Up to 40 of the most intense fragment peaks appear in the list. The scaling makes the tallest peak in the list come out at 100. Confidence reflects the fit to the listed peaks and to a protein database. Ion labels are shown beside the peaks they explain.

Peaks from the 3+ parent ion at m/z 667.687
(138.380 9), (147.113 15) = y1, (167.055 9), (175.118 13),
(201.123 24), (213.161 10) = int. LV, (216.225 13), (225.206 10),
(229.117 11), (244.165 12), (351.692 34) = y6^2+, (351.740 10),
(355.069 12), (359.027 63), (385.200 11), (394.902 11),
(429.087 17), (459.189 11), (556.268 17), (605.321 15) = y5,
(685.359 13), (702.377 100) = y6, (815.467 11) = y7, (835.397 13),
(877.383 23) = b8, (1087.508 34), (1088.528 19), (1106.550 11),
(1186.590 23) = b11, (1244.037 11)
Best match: GDSVYAHFPLVIPSENKK
How sure: 90%
Elemental formula: C92H141N23O27; Calculated mass: 2000.0367 Da; Matched intensity: 39%; Backbone bonds with an ion: 5 of 17; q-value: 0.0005; Source protein: linoleate 8R-lipoxygenase (ASPBRDRAFT_127895, A0A1L9UH05); Organism: Aspergillus brasiliensis; Stretches of unproven order: G1-F8, P9-V11, S14-K17

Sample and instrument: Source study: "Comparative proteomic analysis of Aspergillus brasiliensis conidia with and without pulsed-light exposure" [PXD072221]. The material is from Aspergillus brasiliensis CBS 101740. Sample details: strain: CBS 101740; material: conidia; treatment: pulsed light; dose: 1.24 J/cm2. Digestion enzyme: trypsin. Measured on Q Exactive HF.